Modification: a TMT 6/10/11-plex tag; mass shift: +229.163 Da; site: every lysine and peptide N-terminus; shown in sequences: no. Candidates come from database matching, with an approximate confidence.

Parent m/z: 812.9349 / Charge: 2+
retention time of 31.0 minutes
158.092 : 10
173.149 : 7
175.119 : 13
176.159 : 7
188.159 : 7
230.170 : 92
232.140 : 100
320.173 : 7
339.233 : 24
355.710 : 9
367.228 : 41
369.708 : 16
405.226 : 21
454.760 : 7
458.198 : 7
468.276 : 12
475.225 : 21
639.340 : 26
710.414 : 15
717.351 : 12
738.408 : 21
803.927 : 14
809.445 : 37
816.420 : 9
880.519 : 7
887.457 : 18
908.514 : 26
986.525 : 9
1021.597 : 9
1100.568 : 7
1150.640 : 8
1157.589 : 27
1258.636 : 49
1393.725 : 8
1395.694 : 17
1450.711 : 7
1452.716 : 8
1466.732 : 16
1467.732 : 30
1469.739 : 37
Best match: HTGNVAVLEQDGR [almost certain, 99%]
Modified residues: only the fixed ones
Molecular formula: C65[13C]4H114N21[15N]O23
Calculated monoisotopic mass: 1623.8532 Da
Error: +1.3 ppm
Share of listed intensity explained: 79%
Bonds covered: 11 of 12
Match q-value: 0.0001
Neutral mass: 1623.855 Da
Fragment ions: 158.09 y1-NH3, 175.12 y1, 230.17 tag ion, 232.14 y2, 339.23 a1, 367.23 b1, 405.23 b6++, 454.76 b7++, 458.20 y4-NH3, 468.28 b2, 475.23 y4, 639.34 b4, 710.41 a5, 717.35 y6, 738.41 b5, 803.93 precursor-H2O++, 809.45 b6, 816.42 y7, 880.52 a7, 887.46 y8, 908.51 b7, 986.53 y9, 1021.60 b8, 1100.57 y10, 1150.64 b9, 1157.59 y11, 1258.64 y12, 1393.73 b11

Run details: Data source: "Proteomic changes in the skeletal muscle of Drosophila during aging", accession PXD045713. This sample is of Drosophila melanogaster origin. Sample details: run type: fraction series; strain: w1118; material: thorax (skeletal muscle), male; mixed conditions: age 1 week and 8 weeks; fraction: 6. Proteins were proteolysed with trypsin. These are HCD spectra acquired on Orbitrap Fusion.